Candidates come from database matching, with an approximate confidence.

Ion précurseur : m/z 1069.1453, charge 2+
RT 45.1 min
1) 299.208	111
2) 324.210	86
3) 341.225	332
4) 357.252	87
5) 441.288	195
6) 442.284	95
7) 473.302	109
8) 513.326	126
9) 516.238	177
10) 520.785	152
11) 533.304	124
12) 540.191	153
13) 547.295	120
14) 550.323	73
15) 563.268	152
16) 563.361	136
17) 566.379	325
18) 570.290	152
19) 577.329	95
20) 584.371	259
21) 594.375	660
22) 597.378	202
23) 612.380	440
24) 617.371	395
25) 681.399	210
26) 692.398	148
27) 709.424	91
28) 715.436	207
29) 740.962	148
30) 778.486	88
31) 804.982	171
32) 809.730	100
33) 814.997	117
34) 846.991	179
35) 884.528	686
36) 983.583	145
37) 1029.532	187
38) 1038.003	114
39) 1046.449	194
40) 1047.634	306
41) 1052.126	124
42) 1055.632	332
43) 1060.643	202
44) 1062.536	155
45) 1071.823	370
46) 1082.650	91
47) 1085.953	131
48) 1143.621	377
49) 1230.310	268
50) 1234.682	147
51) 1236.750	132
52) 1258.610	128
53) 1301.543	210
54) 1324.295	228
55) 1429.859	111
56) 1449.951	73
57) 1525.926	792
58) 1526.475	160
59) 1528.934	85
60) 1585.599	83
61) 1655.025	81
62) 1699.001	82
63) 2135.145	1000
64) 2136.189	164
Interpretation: LNLVATPLFLK[+43.0058]PGIPYPIK
Estimated probability: 40%
Alternative assignments: other (confidence 60%)
Measured neutral mass: 2136.276 Da
Fragment assignments: y3 357.252; y5 617.371; y8 884.528; y9 1055.632; y13 1525.926; b3 341.225; b6 612.380; b7 709.424; y14-H2O(2+) 804.982; b7-NH3 692.398; b11-NH3 1236.750; p-NH3(2+) 1060.643

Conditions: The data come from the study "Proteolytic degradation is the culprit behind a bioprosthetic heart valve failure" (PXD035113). The sample originates from Homo sapiens. The digest was prepared with trypsin. The mass spectrometer used for acquisition was maXis.